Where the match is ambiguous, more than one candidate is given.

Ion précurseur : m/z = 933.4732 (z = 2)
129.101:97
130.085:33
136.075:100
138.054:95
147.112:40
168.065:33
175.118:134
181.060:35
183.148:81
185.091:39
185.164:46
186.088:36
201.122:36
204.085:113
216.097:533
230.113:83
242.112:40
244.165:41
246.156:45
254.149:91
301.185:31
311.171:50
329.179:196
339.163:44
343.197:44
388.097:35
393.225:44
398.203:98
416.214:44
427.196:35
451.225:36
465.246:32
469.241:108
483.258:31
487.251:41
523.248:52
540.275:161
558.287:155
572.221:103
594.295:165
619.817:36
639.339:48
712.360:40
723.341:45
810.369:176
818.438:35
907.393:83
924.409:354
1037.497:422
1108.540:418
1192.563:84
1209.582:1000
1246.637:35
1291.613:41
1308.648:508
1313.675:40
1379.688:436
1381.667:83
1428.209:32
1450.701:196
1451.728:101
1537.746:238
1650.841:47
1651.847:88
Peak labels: {"y11": 1209.582, "b2": 216.097, "y12": 1308.648, "y13": 1379.688, "y9": 1037.497, "y10": 1108.540, "y8": 924.409, "y15": 1537.746, "b3": 329.179, "y14": 1450.701, "y7": 810.369, "y5": 594.295, "b6-H2O": 540.275, "b6": 558.287, "y1": 175.118, "b5-H2O": 469.241, "b4-H2O": 398.203, "y16 iso1": 1651.847, "y11-NH3": 1192.563, "int. SAA": 230.113, "y8-NH3": 907.393, "b3-H2O": 311.171, "b7-H2O": 639.339, "y16": 1650.841, "y6": 723.341, "y2": 246.156, "b4": 416.214, "y3": 393.225, "int. LSAA": 343.197, "y12-NH3": 1291.613, "b5": 487.251, "int. LS": 201.122, "a3": 301.185}
Possible sequences:
* SQLSAAVTALNSESNFAR, almost certain
Formula: C78H128N24O29 | Monoisotopic mass: 1864.9279 Da | Intensity explained: 78% | Bonds covered: 15 of 17 | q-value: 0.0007 | Protein match: Citrate synthase, mitochondrial (CS, O75390) | Residues: 166-183 | Specificity: one end was not made by the enzyme | Order not fixed by the main ion series: S1-Q2, S14-N15

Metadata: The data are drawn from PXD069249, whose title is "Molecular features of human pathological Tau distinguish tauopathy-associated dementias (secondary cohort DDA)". Material from Homo sapiens was analysed. Experimental condition: material: brain tissue, Brodmann area 39; extract: sarkosyl-insoluble fraction; clinical group: corticobasal degeneration. Peptides were generated by digestion with trypsin. MS instrument: Q Exactive HF | fragmentation: HCD.